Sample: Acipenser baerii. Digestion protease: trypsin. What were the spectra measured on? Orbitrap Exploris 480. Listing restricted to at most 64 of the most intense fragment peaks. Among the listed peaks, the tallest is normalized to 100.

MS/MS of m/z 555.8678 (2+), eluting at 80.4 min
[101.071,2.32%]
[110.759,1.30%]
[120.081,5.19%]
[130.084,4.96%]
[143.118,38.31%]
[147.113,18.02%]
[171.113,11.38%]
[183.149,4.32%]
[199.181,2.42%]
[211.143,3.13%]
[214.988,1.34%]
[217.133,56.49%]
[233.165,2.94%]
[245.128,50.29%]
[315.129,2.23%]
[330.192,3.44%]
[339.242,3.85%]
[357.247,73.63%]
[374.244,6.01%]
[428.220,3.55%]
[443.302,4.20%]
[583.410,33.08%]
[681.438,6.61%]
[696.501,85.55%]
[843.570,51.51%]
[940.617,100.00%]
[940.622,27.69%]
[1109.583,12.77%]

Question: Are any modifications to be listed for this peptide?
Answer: No modifications to list.

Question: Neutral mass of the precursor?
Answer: Take the m/z, subtract 1.00728, multiply what remains by 2, and you get 1109.721 Da.

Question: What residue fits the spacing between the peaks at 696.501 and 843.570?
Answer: The peaks are 147.069 apart, matching phenylalanine (F) with residue mass 147.068.

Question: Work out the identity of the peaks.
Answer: 696.501 [y6], 357.247 [y3], 217.133 [int. PF-CO], 843.570 [y7], 245.128 [int. PF], 143.118 [a2], 940.622 [y8], 147.113 [y1], 171.113 [b2], 681.438 [int. PFIIIP], 374.244 [int. FII], 120.081 [imm F], 130.084 [y1-NH3], 183.149 [int. IP-CO], 211.143 [int. IP]

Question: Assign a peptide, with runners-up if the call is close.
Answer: AVPFIIIPLK (prob. 0.99)

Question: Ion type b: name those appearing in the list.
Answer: b2.

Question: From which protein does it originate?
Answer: Complement C3-like isoform X1 (C3, A0AAD8CN44, Acipenser oxyrinchus), residues 897 to 906.